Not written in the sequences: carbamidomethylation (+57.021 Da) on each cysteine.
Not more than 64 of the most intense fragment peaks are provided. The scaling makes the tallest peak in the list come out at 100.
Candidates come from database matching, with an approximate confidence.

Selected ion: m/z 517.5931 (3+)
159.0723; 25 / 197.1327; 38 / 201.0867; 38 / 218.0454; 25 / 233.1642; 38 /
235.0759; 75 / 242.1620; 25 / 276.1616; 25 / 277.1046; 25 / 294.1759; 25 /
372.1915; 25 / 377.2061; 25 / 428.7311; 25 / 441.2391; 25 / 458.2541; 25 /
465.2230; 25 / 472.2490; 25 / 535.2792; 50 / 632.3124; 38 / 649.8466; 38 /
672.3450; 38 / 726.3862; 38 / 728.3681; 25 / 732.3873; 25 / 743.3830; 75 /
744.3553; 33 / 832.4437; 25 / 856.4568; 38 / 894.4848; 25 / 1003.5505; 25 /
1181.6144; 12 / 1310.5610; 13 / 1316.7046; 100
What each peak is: y12 at 1316.7046, b2 at 235.0759, y7 at 743.3830, y5 at 535.2792, EA internal at 201.0867, y12-H2O++ at 649.8466, y6 at 672.3450, y8 at 856.4568, y2 at 294.1759, y7++ at 372.1915, y8++ at 428.7311, y9 at 1003.5505
Best candidate: SM(ox)EAIFLAHGPSFK, high, 99%
Chemical formula: C71H107N17O20S; Precursor mass error: -1.6 ppm; Share of listed intensity explained: 50%; Bond coverage: 7 of 13; Stretches of unproven order: S1-M2, E3-I5, G10-S12, F13-K14

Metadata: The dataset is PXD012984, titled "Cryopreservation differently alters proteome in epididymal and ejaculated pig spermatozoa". Source organism: Sus scrofa domesticus. The sample: material: spermatozoa. The digesting enzyme was trypsin. The experiment used TripleTOF 5600 as its mass spectrometer.